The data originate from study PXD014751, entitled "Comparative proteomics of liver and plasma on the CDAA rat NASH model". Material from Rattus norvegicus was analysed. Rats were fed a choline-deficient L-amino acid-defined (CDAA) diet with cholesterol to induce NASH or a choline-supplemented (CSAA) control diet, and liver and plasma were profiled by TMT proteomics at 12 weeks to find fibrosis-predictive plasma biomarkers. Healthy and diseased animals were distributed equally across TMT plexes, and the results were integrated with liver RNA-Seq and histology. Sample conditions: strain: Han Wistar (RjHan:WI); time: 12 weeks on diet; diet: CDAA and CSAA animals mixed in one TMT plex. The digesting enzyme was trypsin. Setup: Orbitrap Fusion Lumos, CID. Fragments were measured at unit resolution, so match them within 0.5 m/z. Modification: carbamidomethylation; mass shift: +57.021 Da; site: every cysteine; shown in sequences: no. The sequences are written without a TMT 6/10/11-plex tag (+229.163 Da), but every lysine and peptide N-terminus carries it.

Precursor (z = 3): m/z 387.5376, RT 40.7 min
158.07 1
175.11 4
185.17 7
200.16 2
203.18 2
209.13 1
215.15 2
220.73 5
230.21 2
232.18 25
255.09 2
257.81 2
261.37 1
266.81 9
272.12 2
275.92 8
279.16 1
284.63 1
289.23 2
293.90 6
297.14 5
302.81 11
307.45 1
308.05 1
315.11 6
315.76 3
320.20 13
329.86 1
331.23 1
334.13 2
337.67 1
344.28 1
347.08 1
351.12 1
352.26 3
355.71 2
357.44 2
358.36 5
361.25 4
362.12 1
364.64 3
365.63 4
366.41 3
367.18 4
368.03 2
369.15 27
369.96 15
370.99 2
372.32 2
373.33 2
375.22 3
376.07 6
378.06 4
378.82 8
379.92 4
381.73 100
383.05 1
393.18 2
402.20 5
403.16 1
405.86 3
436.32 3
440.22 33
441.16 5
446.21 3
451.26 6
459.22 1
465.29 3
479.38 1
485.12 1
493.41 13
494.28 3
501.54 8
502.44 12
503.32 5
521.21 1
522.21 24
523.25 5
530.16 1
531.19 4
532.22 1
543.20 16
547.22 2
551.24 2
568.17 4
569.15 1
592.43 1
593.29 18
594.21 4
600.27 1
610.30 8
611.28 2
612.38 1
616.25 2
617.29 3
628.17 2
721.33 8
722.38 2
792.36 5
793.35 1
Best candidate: YEAQAHGR
Certainty: 99%
Close rivals: none
Mods: only the fixed ones; Chemical formula: C47[13C]4H78N15[15N]O15; Calculated monoisotopic mass: 1159.5937 Da; Bond coverage: 7 of 7; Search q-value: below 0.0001; From protein: Copper-transporting ATPase 2 (Atp7b, Q64535); Residues whose order the peaks leave open: none
Peak identities: [(175.11, "y1"), (232.18, "y2"), (369.15, "y3"), (440.22, "y4"), (220.73, "y4^2+"), (568.17, "y5"), (320.20, "y6^2+"), (393.18, "b1"), (522.21, "b2"), (593.29, "b3"), (721.33, "b4"), (792.36, "b5"), (465.29, "b6^2+"), (381.73, "precursor-H2O^3+"), (441.16, "y4 isotope"), (523.25, "b2 isotope"), (569.15, "y5 isotope"), (594.21, "b3 isotope"), (722.38, "b4 isotope"), (793.35, "b5 isotope")]